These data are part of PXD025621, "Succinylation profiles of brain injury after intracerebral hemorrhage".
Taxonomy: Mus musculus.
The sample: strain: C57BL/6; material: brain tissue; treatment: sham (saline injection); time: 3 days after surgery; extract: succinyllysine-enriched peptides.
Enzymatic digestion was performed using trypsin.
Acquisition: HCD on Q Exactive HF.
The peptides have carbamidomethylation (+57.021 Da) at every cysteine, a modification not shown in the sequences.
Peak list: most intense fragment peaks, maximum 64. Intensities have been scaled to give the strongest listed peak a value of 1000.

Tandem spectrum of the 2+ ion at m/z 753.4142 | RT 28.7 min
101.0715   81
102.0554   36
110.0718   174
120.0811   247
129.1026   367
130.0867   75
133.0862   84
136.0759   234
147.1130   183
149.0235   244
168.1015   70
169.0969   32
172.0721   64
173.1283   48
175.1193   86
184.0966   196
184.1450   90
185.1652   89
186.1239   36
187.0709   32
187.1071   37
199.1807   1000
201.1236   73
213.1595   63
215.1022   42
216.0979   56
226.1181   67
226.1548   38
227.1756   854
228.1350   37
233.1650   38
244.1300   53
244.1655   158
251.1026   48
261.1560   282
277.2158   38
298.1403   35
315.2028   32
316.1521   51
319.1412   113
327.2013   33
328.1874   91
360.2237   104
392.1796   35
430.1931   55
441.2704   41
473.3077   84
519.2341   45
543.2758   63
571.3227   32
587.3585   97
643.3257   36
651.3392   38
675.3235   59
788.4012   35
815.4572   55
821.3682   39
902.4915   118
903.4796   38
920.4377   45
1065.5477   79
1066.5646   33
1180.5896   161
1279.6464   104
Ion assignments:
147.1130	y1
261.1560	y2
360.2237	y3
473.3077	y4
587.3585	y5
815.4572	y6
902.4915	y7
1065.5477	y8
1180.5896	y9
1279.6464	y10
227.1756	b2
441.2704	b4
129.1026	y1-H2O
130.0867	y1-NH3
244.1300	y2-NH3
199.1807	a2
185.1652	int. LV-CO
187.1071	int. VD-CO
213.1595	int. LV
215.1022	int. VD
228.1350	int. NL
251.1026	int. YS
298.1403	int. SK[Succinyl]-H2O
316.1521	int. SK[Succinyl]
327.2013	int. NLV
328.1874	int. LVD
430.1931	int. SK[Succinyl]N
543.2758	int. SK[Succinyl]NL
136.0759	immonium Y
Match: ILVDYSK[Succinyl]NLVNK [90%]
Mods: succinylation on K7
Elemental formula: C68H112N16O22
Theoretical neutral mass: 1504.8137 Da
Precursor mass error: +0.1 ppm
Share of listed intensity explained: 64%
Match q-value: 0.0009
Specificity: one end was not made by the enzyme
Residues the ladder does not order: none